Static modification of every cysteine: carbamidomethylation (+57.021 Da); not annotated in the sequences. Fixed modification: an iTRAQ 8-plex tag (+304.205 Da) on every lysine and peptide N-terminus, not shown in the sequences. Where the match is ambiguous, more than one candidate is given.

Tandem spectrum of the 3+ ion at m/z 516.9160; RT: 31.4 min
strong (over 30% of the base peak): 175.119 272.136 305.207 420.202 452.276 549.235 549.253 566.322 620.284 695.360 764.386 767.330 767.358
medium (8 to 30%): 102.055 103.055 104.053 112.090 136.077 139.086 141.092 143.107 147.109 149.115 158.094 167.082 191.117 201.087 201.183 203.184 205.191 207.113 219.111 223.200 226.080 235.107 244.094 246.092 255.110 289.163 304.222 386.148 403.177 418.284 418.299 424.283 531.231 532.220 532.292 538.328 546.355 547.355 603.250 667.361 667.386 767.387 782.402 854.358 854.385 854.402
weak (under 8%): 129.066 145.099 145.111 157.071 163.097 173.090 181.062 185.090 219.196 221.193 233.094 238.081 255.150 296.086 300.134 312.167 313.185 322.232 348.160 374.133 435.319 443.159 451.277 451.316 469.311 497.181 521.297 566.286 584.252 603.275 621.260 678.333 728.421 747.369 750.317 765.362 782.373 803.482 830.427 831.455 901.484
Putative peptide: FNESFAEMNR
Certainty: 99%
Alternatives: none found
Molecular formula: C60[13C]7H101N18[15N]O21S
Mass error: -5.4 ppm
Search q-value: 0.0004
Protein: Cytochrome c oxidase subunit 4 (COX4I1, A0ABI7WGZ5)
Organism: Felis catus
Order not fixed by the main ion series: none
Marked peaks:
* 102.06 = imm E
* 104.05 = imm M
* 158.09 = y1-NH3
* 175.12 = y1
* 191.12 = int. FA-CO
* 201.09 = int. AE
* 207.11 = int. SF-CO
* 219.11 = int. FA
* 235.11 = int. SF
* 244.09 = int. NE
* 246.09 = int. MN
* 272.14 = y2-NH3
* 289.16 = y2
* 403.18 = y3-NH3
* 420.20 = y3
* 424.28 = a1
* 452.28 = b1
* 531.23 = y4-H2O
* 532.22 = y4-NH3
* 538.33 = a2
* 549.24 = y9 2+
* 549.25 = y4
* 566.32 = b2
* 603.25 = y5-NH3
* 620.28 = y5
* 667.36 = a3
* 678.33 = b3-NH3
* 695.36 = b3
* 750.32 = y6-NH3
* 764.39 = b4-H2O
* 765.36 = b4-NH3
* 767.36 = y6
* 782.40 = b4
* 854.39 = y7

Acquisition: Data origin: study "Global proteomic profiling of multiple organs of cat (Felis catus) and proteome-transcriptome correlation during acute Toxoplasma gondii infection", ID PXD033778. The sample was prepared from Felis catus. Conditions of this sample: time: 7 days post-infection. The digest was prepared with trypsin. Data acquired on TripleTOF 5600.